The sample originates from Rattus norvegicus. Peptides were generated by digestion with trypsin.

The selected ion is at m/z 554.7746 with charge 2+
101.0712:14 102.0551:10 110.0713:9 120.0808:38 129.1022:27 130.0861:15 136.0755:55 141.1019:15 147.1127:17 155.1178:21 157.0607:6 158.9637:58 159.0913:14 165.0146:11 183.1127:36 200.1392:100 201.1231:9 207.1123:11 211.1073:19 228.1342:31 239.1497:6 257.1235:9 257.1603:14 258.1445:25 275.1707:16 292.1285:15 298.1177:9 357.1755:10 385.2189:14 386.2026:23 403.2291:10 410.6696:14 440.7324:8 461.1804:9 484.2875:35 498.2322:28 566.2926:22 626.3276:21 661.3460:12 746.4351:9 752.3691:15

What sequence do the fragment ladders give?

The precursor is at m/z 554.7746, its charge is 2+, and its neutral mass is 1107.535 Da.

The y series is read from the C-terminus and starts from water plus a proton (19.018):
y1 147.1127: +128.0949 = K
y2 275.1707: +128.0580 = Q
y3 403.2291: +128.0584 = Q
y4 566.2926: +163.0635 = Y
y5 752.3691: +186.0765 = W
Going from the last y ion to the whole peptide (MH+): 356.17 = a stretch of undetermined residues

b series read N-terminus first; origin at a proton (1.007):
b2 228.1342: +227.1269 = a gap that may be A + R, or L/I + N, or Q + V (this step gives no order)
b3 357.1755: +129.0413 = E

From these steps alone: [gap 227.1269]EWYQQK.

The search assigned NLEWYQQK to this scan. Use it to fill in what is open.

227.1269 Da is NL, whose residues add up to 227.127.
Its calculated mass is 1107.535 Da, and the precursor gives 1107.535.

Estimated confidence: 99%
Peak identities:
a2 200.1392
imm(Y) 136.0755
b2 228.1342
y1-H2O 129.1022
y2-NH3 258.1445
y3-NH3 386.2026
y4 566.2926
b2-NH3 211.1073
y1 147.1127
y2 275.1707
y5 752.3691
y1-NH3 130.0861
int. YQ 292.1285
imm(W) 159.0913
y2-H2O 257.1603
y3-H2O 385.2189
imm(Q) 101.0712
imm(E) 102.0551
b3 357.1755
y3 403.2291
int. QQ 257.1235